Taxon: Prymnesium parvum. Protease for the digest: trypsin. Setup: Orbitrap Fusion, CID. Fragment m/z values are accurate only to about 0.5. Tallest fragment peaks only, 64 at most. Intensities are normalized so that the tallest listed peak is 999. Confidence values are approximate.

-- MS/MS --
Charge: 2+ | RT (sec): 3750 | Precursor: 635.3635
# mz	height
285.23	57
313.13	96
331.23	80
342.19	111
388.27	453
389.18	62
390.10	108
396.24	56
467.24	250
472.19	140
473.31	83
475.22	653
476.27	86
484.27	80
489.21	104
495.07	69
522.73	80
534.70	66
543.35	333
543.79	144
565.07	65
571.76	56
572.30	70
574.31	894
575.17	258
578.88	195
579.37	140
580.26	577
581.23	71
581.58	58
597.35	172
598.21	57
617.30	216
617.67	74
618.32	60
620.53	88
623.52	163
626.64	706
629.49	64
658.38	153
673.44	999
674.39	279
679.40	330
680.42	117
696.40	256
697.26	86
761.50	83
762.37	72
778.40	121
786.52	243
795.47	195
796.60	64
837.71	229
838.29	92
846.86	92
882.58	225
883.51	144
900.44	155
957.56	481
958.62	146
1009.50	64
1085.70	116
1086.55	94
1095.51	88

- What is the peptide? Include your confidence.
  - LAGAGNLVVSGGVR (prob. 0.99)

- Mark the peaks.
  {"285.23": "a4", "313.13": "b4", "331.23": "y3", "342.19": "a5", "388.27": "y4", "389.18": "y4 iso1", "467.24": "b6-NH3", "475.22": "y5", "476.27": "y5 iso1", "484.27": "b6", "543.35": "y12++", "574.31": "y6", "575.17": "y6 iso1", "578.88": "y13++", "579.37": "b7-H2O", "597.35": "b7", "598.21": "b7 iso1", "626.64": "p-H2O++", "673.44": "y7", "674.39": "y7 iso1", "679.40": "b8-NH3", "680.42": "b8-NH3 iso1", "696.40": "b8", "697.26": "b8 iso1", "778.40": "b9-NH3", "786.52": "y8", "795.47": "b9", "796.60": "b9 iso1", "882.58": "b10", "900.44": "y9", "957.56": "y10", "958.62": "y10 iso1", "1085.70": "y12", "1086.55": "y12 iso1", "1095.51": "b13"}

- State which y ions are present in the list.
  y3, y4, y5, y6, y7, y8, y9, y10, y12 and y13.

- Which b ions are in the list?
  b4, b6, b7, b8, b9, b10 and b13.

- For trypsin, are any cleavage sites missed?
  No missed cleavages.